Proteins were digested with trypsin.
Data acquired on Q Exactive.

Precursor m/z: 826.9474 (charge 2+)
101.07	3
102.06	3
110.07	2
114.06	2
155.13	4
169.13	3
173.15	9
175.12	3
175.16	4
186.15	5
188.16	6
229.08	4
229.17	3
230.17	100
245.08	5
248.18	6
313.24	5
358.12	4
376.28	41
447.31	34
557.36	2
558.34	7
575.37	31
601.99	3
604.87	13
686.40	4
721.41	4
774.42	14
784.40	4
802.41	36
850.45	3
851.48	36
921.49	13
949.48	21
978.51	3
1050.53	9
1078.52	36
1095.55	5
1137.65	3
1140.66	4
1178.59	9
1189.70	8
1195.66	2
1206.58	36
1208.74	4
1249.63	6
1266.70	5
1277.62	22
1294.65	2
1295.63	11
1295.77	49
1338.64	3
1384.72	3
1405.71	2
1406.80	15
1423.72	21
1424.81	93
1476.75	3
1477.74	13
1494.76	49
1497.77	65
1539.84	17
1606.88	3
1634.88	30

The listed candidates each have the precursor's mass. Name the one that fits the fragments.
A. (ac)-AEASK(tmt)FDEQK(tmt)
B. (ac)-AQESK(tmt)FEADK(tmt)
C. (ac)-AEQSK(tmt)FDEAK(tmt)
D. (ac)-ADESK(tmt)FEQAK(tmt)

Option D, (ac)-ADESK(tmt)FEQAK(tmt). A count of matched b and y ions gives 4 for A, 4 for B, 6 for C and 17 for D.

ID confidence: 0.99
Fragment annotation:
m/z 376.28: y(1) +K(tmt)
m/z 447.31: y(2) +A
m/z 575.37: y(3) +Q
m/z 851.48: y(5) +FE
m/z 1208.74: y(6) +K(tmt)
m/z 604.87: y(6) 2+
m/z 1295.77: y(7) +S
m/z 1424.81: y(8) +E
m/z 1539.84: y(9) +D
m/z 114.06: b(1) +(ac)-A
m/z 229.08: b(2) +D
m/z 358.12: b(3) +E
m/z 802.41: b(5) +SK(tmt)
m/z 949.48: b(6) +F
m/z 1078.52: b(7) +E
m/z 1206.58: b(8) +Q
m/z 1277.62: b(9) +A
m/z 557.36: y(3)-H2O
m/z 558.34: y(3)-NH3
m/z 686.40: y(4)-H2O
m/z 1406.80: y(8)-H2O
m/z 784.40: b(5)-H2O
m/z 774.42: a(5)
m/z 921.49: a(6)
m/z 1050.53: a(7)
m/z 1178.59: a(8)
m/z 1249.63: a(9)
m/z 245.08: int(DE)
m/z 721.41: int(ESK(tmt)F)
m/z 101.07: imm Q
m/z 102.06: imm E
m/z 230.17: cleaved tag